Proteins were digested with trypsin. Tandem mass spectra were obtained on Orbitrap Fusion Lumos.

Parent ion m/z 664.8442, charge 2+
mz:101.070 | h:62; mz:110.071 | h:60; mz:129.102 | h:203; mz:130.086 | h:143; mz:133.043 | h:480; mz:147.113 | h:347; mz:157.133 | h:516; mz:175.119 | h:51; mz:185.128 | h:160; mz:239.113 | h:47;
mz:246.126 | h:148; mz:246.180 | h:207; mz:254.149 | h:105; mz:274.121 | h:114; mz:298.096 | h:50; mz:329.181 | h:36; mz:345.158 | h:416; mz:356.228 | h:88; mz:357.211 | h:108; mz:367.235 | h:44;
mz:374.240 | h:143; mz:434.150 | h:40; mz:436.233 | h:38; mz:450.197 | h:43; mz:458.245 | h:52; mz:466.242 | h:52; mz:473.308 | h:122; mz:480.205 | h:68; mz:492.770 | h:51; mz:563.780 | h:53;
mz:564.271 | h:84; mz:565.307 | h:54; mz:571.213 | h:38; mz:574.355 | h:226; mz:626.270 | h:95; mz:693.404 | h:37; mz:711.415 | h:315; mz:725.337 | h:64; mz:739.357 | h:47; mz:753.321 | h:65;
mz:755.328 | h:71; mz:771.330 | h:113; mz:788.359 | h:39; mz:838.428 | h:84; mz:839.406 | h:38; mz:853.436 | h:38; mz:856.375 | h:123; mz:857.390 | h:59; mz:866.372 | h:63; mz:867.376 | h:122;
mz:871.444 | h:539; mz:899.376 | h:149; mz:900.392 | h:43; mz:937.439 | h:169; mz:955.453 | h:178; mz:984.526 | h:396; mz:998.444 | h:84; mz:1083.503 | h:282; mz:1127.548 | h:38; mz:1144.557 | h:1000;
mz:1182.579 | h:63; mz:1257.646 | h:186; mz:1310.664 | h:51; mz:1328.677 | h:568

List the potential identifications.
ALC(+57.02)LC(+57.02)HTVQVK [very strong, 99%]

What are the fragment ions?
101.070  Q immonium
110.071  H immonium
129.102  y1-H2O+
130.086  y1-NH3+
133.043  C(cam) immonium
147.113  y1+
157.133  a2+
185.128  b2+
239.113  int(HT)
246.126  int(LC(+57.02)-CO)
246.180  y2+
274.121  int(LC(+57.02))
298.096  int(C(+57.02)H)
329.181  int(TVQ)
345.158  b3+
356.228  y3-H2O+
357.211  y3-NH3+
374.240  y3+
434.150  int(C(+57.02)LC(+57.02))
458.245  b4+
466.242  int(HTVQ)
473.308  y4+
492.770  y8++
563.780  y9-H2O++
564.271  y9-NH3++
571.213  int(C(+57.02)LC(+57.02)H)
574.355  y5+
693.404  y6-H2O+
711.415  y6+
755.328  b6+
853.436  y7-H2O+
856.375  b7+
871.444  y7+
937.439  b8-H2O+
955.453  b8+
984.526  y8+
1083.503  b9+
1144.557  y9+
1182.579  b10+
1257.646  y10+
1328.677  precursor+

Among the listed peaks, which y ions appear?
y1, y2, y3, y4, y5, y6, y7, y8, y9 and y10.

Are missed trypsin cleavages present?
It has none.